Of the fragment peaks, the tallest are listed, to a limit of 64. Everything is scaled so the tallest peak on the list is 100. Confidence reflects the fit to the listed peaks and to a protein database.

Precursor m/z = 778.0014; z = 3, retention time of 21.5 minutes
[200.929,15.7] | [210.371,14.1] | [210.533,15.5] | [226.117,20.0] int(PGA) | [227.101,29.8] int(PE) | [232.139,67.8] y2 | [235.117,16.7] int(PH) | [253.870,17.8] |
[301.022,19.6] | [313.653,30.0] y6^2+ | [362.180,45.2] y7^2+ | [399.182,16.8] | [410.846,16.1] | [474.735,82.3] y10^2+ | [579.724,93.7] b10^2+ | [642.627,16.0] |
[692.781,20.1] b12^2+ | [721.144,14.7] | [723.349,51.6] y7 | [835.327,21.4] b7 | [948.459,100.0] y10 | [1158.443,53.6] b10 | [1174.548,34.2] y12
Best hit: MDDTRTDHADPEPGAPHAADGR
Probability correct: 90%
Also possible: none
Modified residues: none
Bonds covered: 6 of 21
Observed mass: 2330.982 Da
Stretches of unproven order: M1-D7, H8-D10, P11-E12, P13-A15, H17-D20, G21-R22

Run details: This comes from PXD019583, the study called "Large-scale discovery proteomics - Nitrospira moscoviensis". Species sampled: Nitrospira moscoviensis. Sample details: run type: fraction series; strain: M-1; genome: NZ_CP011801.1; material: cells; medium: NOB mineral salts medium with nitrite; setting: membrane bioreactor, steady state; extract: soluble protein fraction, high pH reversed-phase fractionated; fraction: high pH fraction 1. enzyme=trypsin. Data acquired on Q Exactive.